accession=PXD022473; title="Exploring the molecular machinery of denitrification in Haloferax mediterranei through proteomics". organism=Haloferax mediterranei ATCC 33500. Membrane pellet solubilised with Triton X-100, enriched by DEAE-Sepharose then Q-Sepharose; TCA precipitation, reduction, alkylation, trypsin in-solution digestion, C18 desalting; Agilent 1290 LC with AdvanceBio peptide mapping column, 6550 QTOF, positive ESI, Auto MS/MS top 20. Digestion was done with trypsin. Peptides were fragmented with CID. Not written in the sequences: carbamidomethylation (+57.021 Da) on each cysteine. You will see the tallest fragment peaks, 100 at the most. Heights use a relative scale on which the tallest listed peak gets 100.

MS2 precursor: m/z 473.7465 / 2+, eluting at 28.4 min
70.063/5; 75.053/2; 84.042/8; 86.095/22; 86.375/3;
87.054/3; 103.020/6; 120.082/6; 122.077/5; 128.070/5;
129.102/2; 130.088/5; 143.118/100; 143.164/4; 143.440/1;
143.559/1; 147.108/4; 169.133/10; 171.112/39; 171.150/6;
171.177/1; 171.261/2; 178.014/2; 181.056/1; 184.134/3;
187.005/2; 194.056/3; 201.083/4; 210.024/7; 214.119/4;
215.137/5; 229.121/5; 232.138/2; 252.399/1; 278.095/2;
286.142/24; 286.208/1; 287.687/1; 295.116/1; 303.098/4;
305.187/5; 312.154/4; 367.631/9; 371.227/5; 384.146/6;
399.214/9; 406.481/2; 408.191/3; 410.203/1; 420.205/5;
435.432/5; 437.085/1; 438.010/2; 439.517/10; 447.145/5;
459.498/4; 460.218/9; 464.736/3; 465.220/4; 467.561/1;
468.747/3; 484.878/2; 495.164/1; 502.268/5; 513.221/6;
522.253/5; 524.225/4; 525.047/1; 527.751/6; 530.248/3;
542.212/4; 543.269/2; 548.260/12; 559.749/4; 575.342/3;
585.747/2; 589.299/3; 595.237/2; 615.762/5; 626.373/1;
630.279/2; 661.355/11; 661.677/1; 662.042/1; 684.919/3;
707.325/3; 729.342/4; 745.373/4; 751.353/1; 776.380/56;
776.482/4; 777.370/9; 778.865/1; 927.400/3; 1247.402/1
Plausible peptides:
  GIDLQDSAK (99%)
Formula: C39H67N11O16; Precursor error: +1.8 ppm; Bonds covered: 6 of 8; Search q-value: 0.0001; Measured neutral mass: 945.478 Da; Residues whose order the peaks leave open: G1-I2, A8-K9
Peaks accounted for: 143.12 is a2, 776.38 is y7, 171.11 is b2, 286.14 is b3, 86.10 is L/I immonium, 548.26 is y5, 661.36 is y6, 420.21 is y4, 130.09 is y1-NH3, 305.19 is y3, 729.34 is b7, 530.25 is y5-H2O, 464.74 is parent-H2O++, 129.10 is y1-H2O